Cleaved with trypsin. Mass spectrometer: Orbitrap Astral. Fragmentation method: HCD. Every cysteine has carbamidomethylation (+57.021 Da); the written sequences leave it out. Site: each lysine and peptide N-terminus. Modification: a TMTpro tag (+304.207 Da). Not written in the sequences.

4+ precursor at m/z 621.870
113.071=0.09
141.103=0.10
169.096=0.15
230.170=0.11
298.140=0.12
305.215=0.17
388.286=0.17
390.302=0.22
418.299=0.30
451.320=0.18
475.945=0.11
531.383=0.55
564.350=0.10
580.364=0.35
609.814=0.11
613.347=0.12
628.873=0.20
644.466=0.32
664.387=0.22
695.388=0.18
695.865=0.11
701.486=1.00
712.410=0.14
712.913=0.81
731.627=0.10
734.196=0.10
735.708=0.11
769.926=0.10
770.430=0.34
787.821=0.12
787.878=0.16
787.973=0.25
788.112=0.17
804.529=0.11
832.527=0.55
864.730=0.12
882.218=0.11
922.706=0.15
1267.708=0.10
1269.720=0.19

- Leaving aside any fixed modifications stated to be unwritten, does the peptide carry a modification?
  None.

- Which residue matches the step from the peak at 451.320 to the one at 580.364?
  For a gap of 129.044, the match is glutamate (E), with residue mass 129.043.

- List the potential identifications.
  ILLGMLDPAEKDEK
Probability: 99%

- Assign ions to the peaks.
  141.103 -> int. PA-CO, 169.096 -> int. PA, 298.140 -> int. PAE, 305.215 -> whole tag, 390.302 -> a1, 418.299 -> b1, 451.320 -> y1, 531.383 -> b2, 564.350 -> y4^2, 580.364 -> y2, 628.873 -> y5^2, 644.466 -> b3, 664.387 -> y6^2, 695.388 -> y3, 701.486 -> b4, 712.913 -> y7^2, 770.430 -> y8^2, 804.529 -> a5, 832.527 -> b5